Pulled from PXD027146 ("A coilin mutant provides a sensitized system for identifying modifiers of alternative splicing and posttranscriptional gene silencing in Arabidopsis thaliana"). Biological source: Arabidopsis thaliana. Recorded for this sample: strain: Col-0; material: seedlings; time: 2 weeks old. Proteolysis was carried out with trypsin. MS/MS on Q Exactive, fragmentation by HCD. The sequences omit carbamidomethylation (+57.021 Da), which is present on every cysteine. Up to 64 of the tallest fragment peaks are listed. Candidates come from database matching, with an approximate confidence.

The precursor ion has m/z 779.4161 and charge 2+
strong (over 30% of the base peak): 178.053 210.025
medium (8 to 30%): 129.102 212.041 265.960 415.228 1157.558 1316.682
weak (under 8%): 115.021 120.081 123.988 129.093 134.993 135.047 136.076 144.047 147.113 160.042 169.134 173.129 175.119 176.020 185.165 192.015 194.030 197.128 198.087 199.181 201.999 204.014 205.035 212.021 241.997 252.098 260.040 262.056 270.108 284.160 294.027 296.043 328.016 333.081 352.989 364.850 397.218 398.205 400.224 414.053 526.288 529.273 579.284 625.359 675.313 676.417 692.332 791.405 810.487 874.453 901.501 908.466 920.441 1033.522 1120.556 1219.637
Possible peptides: {"(ac)-AKPVSIEVYNPNGK": "high, 90%"}
Modified residues: acetylation on the N-terminus
Intensity explained: 22%
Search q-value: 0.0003
Precursor neutral mass: 1556.818 Da
Residues the ladder does not order: A1-K2, P11-G13
Assigned peaks:
147.113: y1
415.228: y4
529.273: y5
692.332: y6
791.405: y7
920.441: y8
1033.522: y9
1120.556: y10
1219.637: y11
1316.682: y12
129.102: y1-H2O
397.218: y4-H2O
398.205: y4-NH3
675.313: y6-NH3
136.076: imm Y